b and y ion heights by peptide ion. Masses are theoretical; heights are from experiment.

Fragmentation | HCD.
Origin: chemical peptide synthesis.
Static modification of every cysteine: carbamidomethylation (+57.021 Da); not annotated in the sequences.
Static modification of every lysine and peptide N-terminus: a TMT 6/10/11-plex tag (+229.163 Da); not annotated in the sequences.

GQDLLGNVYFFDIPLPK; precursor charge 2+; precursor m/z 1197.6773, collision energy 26
287.19;20 [b1] 376.28;30 [y1] 415.25;30 [b2] 473.33;1000 [y2] 530.28;260 [b3]
586.41;30 [y3] 643.36;110 [b4] 683.47;800 [y4] 756.45;190 [b5] 796.55;350 [y5]
813.47;60 [b6] 911.58;70 [y6] 927.51;140 [b7] 1026.58;230 [b8] 1058.64;70 [y7]
1189.64;320 [b9] 1205.71;60 [y8] 1336.71;90 [b10] 1368.78;80 [y9] 1467.84;20 [y10]
1483.78;60 [b11] 1598.81;290 [b12] 1638.91;40 [y12] 1711.89;210 [b13] 1751.99;10 [y13]
1865.08;30 [y14] 1922.03;80 [b15]

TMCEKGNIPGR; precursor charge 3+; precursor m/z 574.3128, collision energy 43
175.12;880 [y1] 232.14;50 [y2] 329.19;570 [y3] 331.22;220 [b1] 442.28;100 [y4]
462.26;180 [b2] 485.80;160 [y7++] 554.80;80 [b5++] 556.32;60 [y5] 583.31;190 [b6++]
613.34;180 [y6] 622.29;80 [b3] 630.34;90 [y9++] 640.33;1000 [b7++] 695.86;110 [y10++]
696.87;200 [b8++] 751.33;100 [b4] 773.91;170 [b10++]

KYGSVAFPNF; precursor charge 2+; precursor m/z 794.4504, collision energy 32
166.09;10 [y1] 280.13;110 [y2] 377.18;460 [y3] 497.31;270 [b5++] 524.25;80 [y4]
532.83;1000 [b6++] 587.43;90 [b1] 606.36;740 [b7++] 654.89;40 [b8++] 711.91;130 [b9++]
750.49;30 [b2] 807.51;20 [b3] 894.54;90 [b4] 993.61;180 [b5] 1064.65;420 [b6]
1211.72;370 [b7]

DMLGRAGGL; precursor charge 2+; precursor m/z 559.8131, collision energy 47
132.10;480 [y1] 189.12;350 [y2] 246.14;90 [y3] 317.18;70 [y4] 345.20;950 [b1]
401.73;150 [b5++] 473.28;70 [y5] 476.24;1000 [b2] 530.30;190 [y6] 589.32;660 [b3]
643.39;110 [y7] 646.34;320 [b4] 774.43;680 [y8]